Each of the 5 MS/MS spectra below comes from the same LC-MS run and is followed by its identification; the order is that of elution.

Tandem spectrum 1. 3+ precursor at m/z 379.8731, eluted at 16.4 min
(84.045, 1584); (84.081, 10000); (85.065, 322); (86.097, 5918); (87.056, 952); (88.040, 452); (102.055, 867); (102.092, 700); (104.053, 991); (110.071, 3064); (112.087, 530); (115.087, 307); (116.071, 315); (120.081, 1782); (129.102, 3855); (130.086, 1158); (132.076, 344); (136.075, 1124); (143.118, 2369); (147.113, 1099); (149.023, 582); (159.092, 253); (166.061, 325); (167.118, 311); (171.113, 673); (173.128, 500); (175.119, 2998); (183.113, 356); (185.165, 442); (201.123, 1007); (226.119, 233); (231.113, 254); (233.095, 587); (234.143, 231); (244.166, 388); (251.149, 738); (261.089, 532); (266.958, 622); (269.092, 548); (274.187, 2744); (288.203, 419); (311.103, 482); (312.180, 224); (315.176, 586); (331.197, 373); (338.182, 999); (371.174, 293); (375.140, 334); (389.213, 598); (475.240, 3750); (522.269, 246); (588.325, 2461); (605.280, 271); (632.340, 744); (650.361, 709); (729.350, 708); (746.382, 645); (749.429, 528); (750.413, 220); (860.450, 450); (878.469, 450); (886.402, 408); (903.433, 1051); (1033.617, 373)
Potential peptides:
- KMEVYRPSK 90%
Elemental formula: C50H84N14O14S
Share of listed intensity explained: 34%
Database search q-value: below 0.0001
Observed mass: 1136.597 Da
Order taken from the database: K1-M2, Y5-R6
Explained peaks:
(84.045, 1584) = imm. E-H2O; (84.081, 10000) = imm. K-NH3; (85.065, 322) = ?; (86.097, 5918) = ?; (87.056, 952) = ?; (88.040, 452) = ?; (102.055, 867) = imm. E; (102.092, 700) = ?; (104.053, 991) = imm. M; (110.071, 3064) = ?; (112.087, 530) = imm. R-NH3; (115.087, 307) = ?; (116.071, 315) = ?; (120.081, 1782) = ?; (129.102, 3855) = y1-H2O; (130.086, 1158) = y1-NH3; (132.076, 344) = ?; (136.075, 1124) = imm. Y; (143.118, 2369) = ?; (147.113, 1099) = y1; (149.023, 582) = ?; (159.092, 253) = ?; (166.061, 325) = ?; (167.118, 311) = ?; (171.113, 673) = ?; (173.128, 500) = ?; (175.119, 2998) = ?; (183.113, 356) = ?; (185.165, 442) = ?; (201.123, 1007) = ?; (226.119, 233) = ?; (231.113, 254) = ?; (233.095, 587) = ?; (234.143, 231) = y2; (244.166, 388) = ?; (251.149, 738) = ?; (261.089, 532) = ?; (266.958, 622) = ?; (269.092, 548) = ?; (274.187, 2744) = ?; (288.203, 419) = ?; (311.103, 482) = ?; (312.180, 224) = ?; (315.176, 586) = ?; (331.197, 373) = y3; (338.182, 999) = ?; (371.174, 293) = b3-H2O; (375.140, 334) = ?; (389.213, 598) = ?; (475.240, 3750) = ?; (522.269, 246) = ?; (588.325, 2461) = ?; (605.280, 271) = ?; (632.340, 744) = ?; (650.361, 709) = y5; (729.350, 708) = ?; (746.382, 645) = ?; (749.429, 528) = y6; (750.413, 220) = ?; (860.450, 450) = ?; (878.469, 450) = y7; (886.402, 408) = ?; (903.433, 1051) = ?; (1033.617, 373) = ?

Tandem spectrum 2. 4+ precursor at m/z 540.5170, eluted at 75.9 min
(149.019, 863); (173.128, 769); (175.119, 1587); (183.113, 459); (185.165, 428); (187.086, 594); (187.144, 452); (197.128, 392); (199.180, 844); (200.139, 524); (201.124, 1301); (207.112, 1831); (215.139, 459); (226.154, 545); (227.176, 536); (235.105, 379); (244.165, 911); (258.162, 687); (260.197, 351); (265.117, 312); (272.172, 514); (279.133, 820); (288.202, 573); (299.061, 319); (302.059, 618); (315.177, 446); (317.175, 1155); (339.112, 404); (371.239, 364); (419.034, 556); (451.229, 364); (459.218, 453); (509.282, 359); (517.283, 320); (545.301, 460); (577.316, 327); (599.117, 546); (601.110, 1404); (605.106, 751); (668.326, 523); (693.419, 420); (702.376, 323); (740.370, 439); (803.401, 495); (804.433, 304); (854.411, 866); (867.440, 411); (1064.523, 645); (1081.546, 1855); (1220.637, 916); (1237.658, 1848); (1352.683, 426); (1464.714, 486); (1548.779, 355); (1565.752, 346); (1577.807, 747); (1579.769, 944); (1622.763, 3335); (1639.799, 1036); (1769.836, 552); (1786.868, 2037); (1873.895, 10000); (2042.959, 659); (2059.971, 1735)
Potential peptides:
- VWSFGTEDRPC(cam)ERPVAPR 99%
Elemental formula: C94H143N29O28S
Share of listed intensity explained: 52%
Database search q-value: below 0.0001
Observed mass: 2158.039 Da
Order taken from the database: G5-E7, P10-A16
Explained peaks:
(149.019, 863) = ?; (173.128, 769) = ?; (175.119, 1587) = y1; (183.113, 459) = ?; (185.165, 428) = ?; (187.086, 594) = ?; (187.144, 452) = ?; (197.128, 392) = int. PV; (199.180, 844) = ?; (200.139, 524) = ?; (201.124, 1301) = ?; (207.112, 1831) = ?; (215.139, 459) = ?; (226.154, 545) = ?; (227.176, 536) = ?; (235.105, 379) = ?; (244.165, 911) = ?; (258.162, 687) = a2; (260.197, 351) = ?; (265.117, 312) = ?; (272.172, 514) = y2; (279.133, 820) = ?; (288.202, 573) = ?; (299.061, 319) = ?; (302.059, 618) = ?; (315.177, 446) = ?; (317.175, 1155) = ?; (339.112, 404) = ?; (371.239, 364) = ?; (419.034, 556) = ?; (451.229, 364) = ?; (459.218, 453) = ?; (509.282, 359) = ?; (517.283, 320) = ?; (545.301, 460) = ?; (577.316, 327) = ?; (599.117, 546) = ?; (601.110, 1404) = ?; (605.106, 751) = ?; (668.326, 523) = y11-NH3++; (693.419, 420) = ?; (702.376, 323) = ?; (740.370, 439) = ?; (803.401, 495) = ?; (804.433, 304) = ?; (854.411, 866) = ?; (867.440, 411) = ?; (1064.523, 645) = y9-NH3; (1081.546, 1855) = y9; (1220.637, 916) = y10-NH3; (1237.658, 1848) = y10; (1352.683, 426) = y11; (1464.714, 486) = y12-NH3; (1548.779, 355) = ?; (1565.752, 346) = y13-NH3; (1577.807, 747) = ?; (1579.769, 944) = ?; (1622.763, 3335) = y14-NH3; (1639.799, 1036) = y14; (1769.836, 552) = y15-NH3; (1786.868, 2037) = y15; (1873.895, 10000) = y16; (2042.959, 659) = y17-NH3; (2059.971, 1735) = y17

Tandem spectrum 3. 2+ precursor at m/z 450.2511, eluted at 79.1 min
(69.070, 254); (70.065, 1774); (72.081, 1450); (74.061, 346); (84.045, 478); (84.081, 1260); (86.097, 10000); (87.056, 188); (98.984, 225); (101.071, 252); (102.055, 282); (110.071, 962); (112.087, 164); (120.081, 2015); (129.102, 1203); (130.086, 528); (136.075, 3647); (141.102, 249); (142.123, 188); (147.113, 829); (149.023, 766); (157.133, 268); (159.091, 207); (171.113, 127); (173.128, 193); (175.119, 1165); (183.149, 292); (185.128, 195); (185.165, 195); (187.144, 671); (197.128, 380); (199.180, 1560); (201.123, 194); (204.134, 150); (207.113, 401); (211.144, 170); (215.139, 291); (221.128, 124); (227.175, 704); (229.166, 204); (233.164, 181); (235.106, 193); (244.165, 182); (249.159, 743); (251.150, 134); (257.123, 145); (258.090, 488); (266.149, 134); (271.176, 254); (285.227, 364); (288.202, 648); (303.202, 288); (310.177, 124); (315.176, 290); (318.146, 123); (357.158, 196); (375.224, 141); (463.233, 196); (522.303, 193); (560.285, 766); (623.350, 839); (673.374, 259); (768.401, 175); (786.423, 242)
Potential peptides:
- LYTSFLR 98%
Elemental formula: C43H66N10O11
Share of listed intensity explained: 50%
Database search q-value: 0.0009
Observed mass: 898.488 Da
Order taken from the database: L1-Y2, S4-F5
Explained peaks:
(69.070, 254) = ?; (70.065, 1774) = ?; (72.081, 1450) = ?; (74.061, 346) = imm. T; (84.045, 478) = ?; (84.081, 1260) = ?; (86.097, 10000) = imm. L/I; (87.056, 188) = ?; (98.984, 225) = ?; (101.071, 252) = ?; (102.055, 282) = ?; (110.071, 962) = ?; (112.087, 164) = imm. R-NH3; (120.081, 2015) = imm. F; (129.102, 1203) = ?; (130.086, 528) = ?; (136.075, 3647) = imm. Y; (141.102, 249) = ?; (142.123, 188) = ?; (147.113, 829) = ?; (149.023, 766) = ?; (157.133, 268) = ?; (159.091, 207) = ?; (171.113, 127) = ?; (173.128, 193) = ?; (175.119, 1165) = y1; (183.149, 292) = ?; (185.128, 195) = ?; (185.165, 195) = ?; (187.144, 671) = ?; (197.128, 380) = ?; (199.180, 1560) = ?; (201.123, 194) = ?; (204.134, 150) = ?; (207.113, 401) = int. SF-CO; (211.144, 170) = ?; (215.139, 291) = ?; (221.128, 124) = ?; (227.175, 704) = ?; (229.166, 204) = ?; (233.164, 181) = ?; (235.106, 193) = int. SF; (244.165, 182) = ?; (249.159, 743) = a2; (251.150, 134) = ?; (257.123, 145) = ?; (258.090, 488) = ?; (266.149, 134) = ?; (271.176, 254) = y2-NH3; (285.227, 364) = ?; (288.202, 648) = y2; (303.202, 288) = ?; (310.177, 124) = ?; (315.176, 290) = ?; (318.146, 123) = ?; (357.158, 196) = ?; (375.224, 141) = ?; (463.233, 196) = ?; (522.303, 193) = y4; (560.285, 766) = ?; (623.350, 839) = y5; (673.374, 259) = ?; (768.401, 175) = y6-H2O; (786.423, 242) = ?

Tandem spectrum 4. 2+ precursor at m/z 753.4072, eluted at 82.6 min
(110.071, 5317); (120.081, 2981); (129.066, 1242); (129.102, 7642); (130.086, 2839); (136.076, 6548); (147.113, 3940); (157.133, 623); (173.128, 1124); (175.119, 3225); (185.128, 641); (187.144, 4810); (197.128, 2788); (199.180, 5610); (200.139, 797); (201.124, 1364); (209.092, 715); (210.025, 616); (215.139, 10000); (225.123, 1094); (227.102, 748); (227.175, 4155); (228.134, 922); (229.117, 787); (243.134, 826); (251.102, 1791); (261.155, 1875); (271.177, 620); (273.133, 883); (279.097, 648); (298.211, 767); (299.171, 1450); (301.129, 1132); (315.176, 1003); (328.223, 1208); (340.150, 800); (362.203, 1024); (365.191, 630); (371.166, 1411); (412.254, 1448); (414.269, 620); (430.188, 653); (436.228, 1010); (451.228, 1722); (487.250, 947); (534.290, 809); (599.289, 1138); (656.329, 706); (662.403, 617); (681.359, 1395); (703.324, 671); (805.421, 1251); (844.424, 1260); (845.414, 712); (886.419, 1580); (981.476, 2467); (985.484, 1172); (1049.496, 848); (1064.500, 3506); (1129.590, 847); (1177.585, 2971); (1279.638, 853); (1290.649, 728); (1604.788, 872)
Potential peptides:
- ILANIHYFTATNK 99%
Elemental formula: C70H108N18O19
Share of listed intensity explained: 47%
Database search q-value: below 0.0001
Observed mass: 1504.800 Da
Order taken from the database: T9-A10
Explained peaks:
(110.071, 5317) = imm. H; (120.081, 2981) = imm. F; (129.066, 1242) = ?; (129.102, 7642) = y1-H2O; (130.086, 2839) = y1-NH3; (136.076, 6548) = imm. Y; (147.113, 3940) = y1; (157.133, 623) = ?; (173.128, 1124) = ?; (175.119, 3225) = ?; (185.128, 641) = ?; (187.144, 4810) = ?; (197.128, 2788) = ?; (199.180, 5610) = a2; (200.139, 797) = ?; (201.124, 1364) = ?; (209.092, 715) = ?; (210.025, 616) = ?; (215.139, 10000) = ?; (225.123, 1094) = ?; (227.102, 748) = ?; (227.175, 4155) = b2; (228.134, 922) = ?; (229.117, 787) = ?; (243.134, 826) = ?; (251.102, 1791) = ?; (261.155, 1875) = y2; (271.177, 620) = ?; (273.133, 883) = ?; (279.097, 648) = ?; (298.211, 767) = b3; (299.171, 1450) = int. LAN; (301.129, 1132) = ?; (315.176, 1003) = ?; (328.223, 1208) = ?; (340.150, 800) = ?; (362.203, 1024) = y3; (365.191, 630) = int. NIH; (371.166, 1411) = ?; (412.254, 1448) = b4; (414.269, 620) = ?; (430.188, 653) = ?; (436.228, 1010) = int. ANIH; (451.228, 1722) = ?; (487.250, 947) = ?; (534.290, 809) = y5; (599.289, 1138) = ?; (656.329, 706) = ?; (662.403, 617) = b6; (681.359, 1395) = y6; (703.324, 671) = ?; (805.421, 1251) = ?; (844.424, 1260) = y7; (845.414, 712) = ?; (886.419, 1580) = ?; (981.476, 2467) = y8; (985.484, 1172) = ?; (1049.496, 848) = ?; (1064.500, 3506) = ?; (1129.590, 847) = ?; (1177.585, 2971) = ?; (1279.638, 853) = y11; (1290.649, 728) = ?; (1604.788, 872) = ?

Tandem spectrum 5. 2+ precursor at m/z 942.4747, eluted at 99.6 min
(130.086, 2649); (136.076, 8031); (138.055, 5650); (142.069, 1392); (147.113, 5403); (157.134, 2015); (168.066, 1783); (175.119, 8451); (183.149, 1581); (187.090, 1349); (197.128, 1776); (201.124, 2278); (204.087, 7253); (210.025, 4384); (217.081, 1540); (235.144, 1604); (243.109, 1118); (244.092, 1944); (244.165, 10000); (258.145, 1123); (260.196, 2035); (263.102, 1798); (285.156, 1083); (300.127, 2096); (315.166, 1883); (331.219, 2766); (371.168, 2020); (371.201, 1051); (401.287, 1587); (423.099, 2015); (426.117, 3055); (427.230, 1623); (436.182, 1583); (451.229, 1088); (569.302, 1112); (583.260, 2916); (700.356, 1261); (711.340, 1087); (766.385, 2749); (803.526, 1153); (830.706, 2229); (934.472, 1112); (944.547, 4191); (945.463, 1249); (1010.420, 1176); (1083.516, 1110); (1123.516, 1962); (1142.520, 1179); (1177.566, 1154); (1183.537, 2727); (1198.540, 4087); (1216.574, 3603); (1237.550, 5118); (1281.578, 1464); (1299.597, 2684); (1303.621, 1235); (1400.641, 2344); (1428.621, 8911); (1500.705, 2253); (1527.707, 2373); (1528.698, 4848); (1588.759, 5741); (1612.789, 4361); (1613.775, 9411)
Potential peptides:
- RGYIFESETDTEVIPK 99%
Elemental formula: C84H130N20O29
Share of listed intensity explained: 28%
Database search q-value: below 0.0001
Observed mass: 1882.935 Da
Order taken from the database: R1-E6, S7-T9
Explained peaks:
(130.086, 2649) = y1-NH3; (136.076, 8031) = imm. Y; (138.055, 5650) = ?; (142.069, 1392) = ?; (147.113, 5403) = y1; (157.134, 2015) = ?; (168.066, 1783) = ?; (175.119, 8451) = ?; (183.149, 1581) = ?; (187.090, 1349) = ?; (197.128, 1776) = ?; (201.124, 2278) = ?; (204.087, 7253) = ?; (210.025, 4384) = ?; (217.081, 1540) = ?; (235.144, 1604) = ?; (243.109, 1118) = ?; (244.092, 1944) = ?; (244.165, 10000) = y2; (258.145, 1123) = ?; (260.196, 2035) = ?; (263.102, 1798) = ?; (285.156, 1083) = ?; (300.127, 2096) = ?; (315.166, 1883) = ?; (331.219, 2766) = ?; (371.168, 2020) = ?; (371.201, 1051) = ?; (401.287, 1587) = ?; (423.099, 2015) = ?; (426.117, 3055) = ?; (427.230, 1623) = ?; (436.182, 1583) = ?; (451.229, 1088) = ?; (569.302, 1112) = ?; (583.260, 2916) = ?; (700.356, 1261) = ?; (711.340, 1087) = ?; (766.385, 2749) = b6; (803.526, 1153) = ?; (830.706, 2229) = ?; (934.472, 1112) = ?; (944.547, 4191) = ?; (945.463, 1249) = ?; (1010.420, 1176) = ?; (1083.516, 1110) = b9; (1123.516, 1962) = ?; (1142.520, 1179) = ?; (1177.566, 1154) = ?; (1183.537, 2727) = ?; (1198.540, 4087) = b10; (1216.574, 3603) = ?; (1237.550, 5118) = ?; (1281.578, 1464) = b11-H2O; (1299.597, 2684) = b11; (1303.621, 1235) = ?; (1400.641, 2344) = a12; (1428.621, 8911) = b12; (1500.705, 2253) = ?; (1527.707, 2373) = b13; (1528.698, 4848) = ?; (1588.759, 5741) = ?; (1612.789, 4361) = ?; (1613.775, 9411) = ?

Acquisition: Sample from Schistosoma mansoni. The sample was digested using trypsin.